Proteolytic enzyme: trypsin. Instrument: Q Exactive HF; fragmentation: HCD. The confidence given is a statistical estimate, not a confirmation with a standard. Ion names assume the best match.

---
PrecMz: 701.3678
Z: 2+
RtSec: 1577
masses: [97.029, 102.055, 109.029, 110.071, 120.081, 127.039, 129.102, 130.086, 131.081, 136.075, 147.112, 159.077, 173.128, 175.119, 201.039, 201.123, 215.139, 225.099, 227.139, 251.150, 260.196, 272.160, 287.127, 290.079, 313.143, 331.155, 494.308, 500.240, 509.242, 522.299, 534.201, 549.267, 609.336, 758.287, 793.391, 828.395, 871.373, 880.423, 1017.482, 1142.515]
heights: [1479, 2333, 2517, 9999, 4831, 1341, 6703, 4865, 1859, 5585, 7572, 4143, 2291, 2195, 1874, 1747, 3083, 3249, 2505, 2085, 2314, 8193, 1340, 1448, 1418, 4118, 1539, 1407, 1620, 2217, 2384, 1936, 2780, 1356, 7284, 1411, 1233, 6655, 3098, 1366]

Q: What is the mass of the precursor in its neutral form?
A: 1400.721 Da, which is the difference m/z − 1.00728 multiplied by 2.

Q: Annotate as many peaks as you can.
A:
102.055  E immonium
110.071  H immonium
120.081  F immonium
129.102  y1-18
130.086  y1-17
131.081  a2
147.112  y1
159.077  b2
225.099  HS internal
251.150  LH internal
260.196  y2
272.160  b3
290.079  C(cam)E internal
494.308  a5
500.240  y8-18^2
509.242  y8^2
522.299  b5
534.201  PFC(cam)E internal
549.267  y4
609.336  b6
793.391  y6
880.423  y7
1017.482  y8
1142.515  b10

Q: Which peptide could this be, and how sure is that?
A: SALLHSPFC(cam)EIK - 99%

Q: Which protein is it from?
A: Surface protein P113 (P113, Q8ILP3), residues 157 to 168.

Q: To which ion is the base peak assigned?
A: The signal at m/z 110.071 is annotated H immonium: the immonium ion of histidine.

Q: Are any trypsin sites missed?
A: No, none.